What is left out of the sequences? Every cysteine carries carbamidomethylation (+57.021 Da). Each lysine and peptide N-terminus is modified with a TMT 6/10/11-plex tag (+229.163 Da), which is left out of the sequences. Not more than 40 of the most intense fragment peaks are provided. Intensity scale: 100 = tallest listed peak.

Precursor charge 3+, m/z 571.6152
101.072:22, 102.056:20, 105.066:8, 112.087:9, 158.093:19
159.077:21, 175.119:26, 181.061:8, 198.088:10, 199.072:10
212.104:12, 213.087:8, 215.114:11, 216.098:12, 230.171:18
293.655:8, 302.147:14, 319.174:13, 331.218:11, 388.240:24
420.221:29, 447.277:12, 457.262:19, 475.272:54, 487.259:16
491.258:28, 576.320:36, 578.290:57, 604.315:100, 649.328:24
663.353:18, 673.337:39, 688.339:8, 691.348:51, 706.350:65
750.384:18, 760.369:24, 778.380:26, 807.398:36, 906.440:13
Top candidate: TGSESSQTGASATSGR
Est. probability: 0.99
Modified residues: only the fixed ones
Chemical formula: C63[13C]4H114N21[15N]O30
Monoisotopic mass: 1711.8176 Da
From protein: Eukaryotic translation initiation factor 4B (Eif4b, Q8BGD9)
Location: 420-435
Order not shown by the fragments: S14-G15
Fragment annotation:
ion	m/z
Imm-Q	101.07
Imm-E	102.06
Imm-R-NH3	112.09
y1-NH3	158.09
int TG	159.08
y1	175.12
int SQ-H2O	198.09
y2-NH3	215.11
int SQ	216.10
cleaved tag	230.17
y3-NH3	302.15
y3	319.17
b1	331.22
b2	388.24
y4	420.22
a3	447.28
b3-H2O	457.26
b3	475.27
y5	491.26
a4	576.32
y6	578.29
b4	604.32
y7	649.33
a5	663.35
b5-H2O	673.34
y8-H2O	688.34
b5	691.35
y8	706.35
a6	750.38
b6-H2O	760.37
b6	778.38
y9	807.40
b7	906.44

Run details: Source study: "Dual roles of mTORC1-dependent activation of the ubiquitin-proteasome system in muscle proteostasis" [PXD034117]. Source species: Mus musculus. Recorded for this sample: material: skeletal muscle. Protease: trypsin. What were the spectra measured on? Q Exactive HF.